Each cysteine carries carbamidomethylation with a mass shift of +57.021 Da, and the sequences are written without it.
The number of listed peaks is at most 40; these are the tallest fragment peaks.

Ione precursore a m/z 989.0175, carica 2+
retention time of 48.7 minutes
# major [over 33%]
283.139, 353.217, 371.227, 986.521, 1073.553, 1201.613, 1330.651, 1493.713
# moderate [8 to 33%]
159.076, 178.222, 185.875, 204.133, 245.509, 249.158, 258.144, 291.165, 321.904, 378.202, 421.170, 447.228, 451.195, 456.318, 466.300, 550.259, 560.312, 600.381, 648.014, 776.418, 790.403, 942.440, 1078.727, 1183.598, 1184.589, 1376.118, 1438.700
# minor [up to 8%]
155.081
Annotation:
y4: 447.228
y5 +I: 560.312
y7 +TE: 790.403
y9 +PV: 986.521
y10 +S: 1073.553
y11 +Q: 1201.613
y12 +E: 1330.651
y13 +Y: 1493.713
b4: 371.227
b7 +IYE: 776.418
y11-H2O: 1183.598
y11-NH3: 1184.589
b4-H2O: 353.217
b5-H2O: 466.300
int(GVT): 258.144
int(TIY): 378.202
int(YEQ): 421.170
Candidate: LGVTIYEQSPVTEISQGR (0.99)
Elemental formula: C86H141N23O30 | Calculated monoisotopic mass: 1976.0215 Da | Precursor mass error: -0.5 ppm | Share of listed intensity explained: 72% | Backbone bonds with an ion: 9 of 17 | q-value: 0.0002 | Measured neutral mass: 1976.020 Da | Residues the ladder does not order: L1-T4, P10-V11, T12-E13, S15-R18

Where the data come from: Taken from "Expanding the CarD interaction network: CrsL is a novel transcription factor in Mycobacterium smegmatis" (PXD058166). The analysed material came from Mycolicibacterium smegmatis. Recorded for this sample: material: cells; genotype: CarD-FLAG; treatment: anhydrotetracycline induction; dose: 1 ng/mL anhydrotetracycline; time: exponential phase (6 h); medium: Middlebrook 7H9 with 0.2% glycerol and 0.05% Tween 80; extract: anti-FLAG immunoprecipitation eluate. The protein sample was treated with trypsin for digestion. These are HCD spectra acquired on Orbitrap Fusion Lumos.